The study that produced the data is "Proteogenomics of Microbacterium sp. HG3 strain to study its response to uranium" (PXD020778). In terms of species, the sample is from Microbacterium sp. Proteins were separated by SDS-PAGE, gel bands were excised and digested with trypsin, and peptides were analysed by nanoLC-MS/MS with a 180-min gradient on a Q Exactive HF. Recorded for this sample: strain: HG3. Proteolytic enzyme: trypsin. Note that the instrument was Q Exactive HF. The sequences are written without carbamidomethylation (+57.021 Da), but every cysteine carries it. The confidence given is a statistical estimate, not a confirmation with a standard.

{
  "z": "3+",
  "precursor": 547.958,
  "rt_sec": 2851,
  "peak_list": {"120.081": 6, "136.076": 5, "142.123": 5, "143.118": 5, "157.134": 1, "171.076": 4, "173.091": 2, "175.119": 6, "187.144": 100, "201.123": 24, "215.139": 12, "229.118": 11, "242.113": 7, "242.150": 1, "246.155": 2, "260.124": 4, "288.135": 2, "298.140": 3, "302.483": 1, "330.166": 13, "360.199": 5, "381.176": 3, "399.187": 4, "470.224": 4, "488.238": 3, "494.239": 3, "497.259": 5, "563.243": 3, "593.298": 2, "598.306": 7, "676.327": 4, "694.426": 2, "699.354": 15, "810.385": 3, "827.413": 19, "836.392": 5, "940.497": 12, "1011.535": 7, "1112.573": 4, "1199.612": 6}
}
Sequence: TIDISTALQTTHNAR
Reliability: firm, 99%
Not ruled out: none close
Modified residues: none | Monoisotopic mass: 1640.8482 Da | Share of listed intensity explained: 81% | Backbone bonds with an ion: 13 of 14 | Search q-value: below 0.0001 | Precursor neutral mass: 1640.852 Da
Ions assigned: {"175.119": "y(1)", "246.155": "y(2)", "360.199": "y(3)", "497.259": "y(4)", "598.306": "y(5)", "699.354": "y(6)", "827.413": "y(7)", "940.497": "y(8)", "1011.535": "y(9)", "1112.573": "y(10)", "1199.612": "y(11)", "215.139": "b(2)", "330.166": "b(3)", "810.385": "y(7)-NH3", "187.144": "a(2)", "173.091": "internal TA", "201.123": "internal IS", "229.118": "internal ID", "242.113": "internal STA-H2O", "242.150": "internal LQ", "260.124": "internal STA"}